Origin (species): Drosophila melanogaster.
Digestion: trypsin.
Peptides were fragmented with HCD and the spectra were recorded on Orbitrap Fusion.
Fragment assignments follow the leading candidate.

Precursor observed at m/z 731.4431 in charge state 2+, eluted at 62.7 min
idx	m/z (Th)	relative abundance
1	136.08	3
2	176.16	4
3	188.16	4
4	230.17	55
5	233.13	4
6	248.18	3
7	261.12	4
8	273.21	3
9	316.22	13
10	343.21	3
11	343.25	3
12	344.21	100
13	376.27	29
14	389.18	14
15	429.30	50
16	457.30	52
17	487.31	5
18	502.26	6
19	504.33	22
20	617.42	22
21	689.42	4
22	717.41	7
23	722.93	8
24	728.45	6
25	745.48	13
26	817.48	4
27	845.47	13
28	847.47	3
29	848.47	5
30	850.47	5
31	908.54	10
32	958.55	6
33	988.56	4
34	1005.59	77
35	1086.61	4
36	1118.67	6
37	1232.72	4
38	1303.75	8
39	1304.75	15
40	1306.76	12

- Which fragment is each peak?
  immonium Y at 136.08 | cleaved tag at 230.17 | int(PY-CO) at 233.13 | int(PY) at 261.12 | a1 at 316.22 | b1 at 344.21 | y1 at 376.27 | int(PYQ) at 389.18 | a2 at 429.30 | b2 at 457.30 | y2-NH3 at 487.31 | int(IPYQ) at 502.26 | y2 at 504.33 | y3 at 617.42 | a4 at 689.42 | b4 at 717.41 | p-NH3++ at 722.93 | y4-NH3 at 728.45 | y4 at 745.48 | a5 at 817.48 | b5 at 845.47 | y5 at 908.54 | b6 at 958.55 | y6-NH3 at 988.56 | y6 at 1005.59 | b7 at 1086.61 | y7 at 1118.67

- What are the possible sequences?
  [+229.1629]-NIPYQLQK[+229.1629] - 0.99

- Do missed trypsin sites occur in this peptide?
  The peptide contains none.

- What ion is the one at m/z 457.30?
  At m/z 457.30 the ion is b2, which denotes the first 2 residues (NI), charge 1+.

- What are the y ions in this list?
  y1, y2, y3, y4, y5, y6 and y7.

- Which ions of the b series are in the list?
  b1, b2, b4, b5, b6 and b7.